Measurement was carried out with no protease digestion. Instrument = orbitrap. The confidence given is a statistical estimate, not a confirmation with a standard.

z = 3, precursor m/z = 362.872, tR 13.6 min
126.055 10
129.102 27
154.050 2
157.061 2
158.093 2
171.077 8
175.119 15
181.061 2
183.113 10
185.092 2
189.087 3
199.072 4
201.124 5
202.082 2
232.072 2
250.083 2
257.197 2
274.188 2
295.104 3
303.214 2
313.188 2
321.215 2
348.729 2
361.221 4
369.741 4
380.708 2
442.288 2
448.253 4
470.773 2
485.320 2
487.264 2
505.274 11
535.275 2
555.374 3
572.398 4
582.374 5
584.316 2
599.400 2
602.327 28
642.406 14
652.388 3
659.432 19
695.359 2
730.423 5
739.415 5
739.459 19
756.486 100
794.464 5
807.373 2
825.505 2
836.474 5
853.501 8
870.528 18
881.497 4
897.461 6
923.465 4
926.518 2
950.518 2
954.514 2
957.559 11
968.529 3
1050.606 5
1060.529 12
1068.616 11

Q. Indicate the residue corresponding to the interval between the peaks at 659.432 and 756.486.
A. Observed 97.054, residue mass 97.053, matched to proline (P).

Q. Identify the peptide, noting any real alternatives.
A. ESNPSIRKR, confident, 99%

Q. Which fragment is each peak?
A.
756.486: y6
659.432: y5
739.459: y6-NH3
870.528: y7
175.119: y1
642.406: y5-NH3
957.559: y8
183.113: internal-SI-H2O
853.501: y7-NH3
582.374: internal-PSIRK
201.124: internal-SI
369.741: y6-H2O++
572.398: y4
199.072: b2-H2O
555.374: y4-NH3
189.087: a2
485.320: internal-SIRK
303.214: y2
470.773: y8-NH3++
202.082: internal-SN
442.288: y3-NH3
185.092: internal-PS
158.093: y1-NH3
321.215: y5-H2O++

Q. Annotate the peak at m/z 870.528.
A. The peak at m/z 870.528 is y7: the last 7 residues (NPSIRKR), charge 1+.

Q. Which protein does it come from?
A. Nuclear respiratory factor 1 (NRF1, Q16656), residues 98 to 106.

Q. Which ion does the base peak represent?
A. The signal at m/z 756.486 is annotated y6: the last 6 residues (PSIRKR), charge 1+.

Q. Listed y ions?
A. y1, y2, y4, y5, y6, y7 and y8.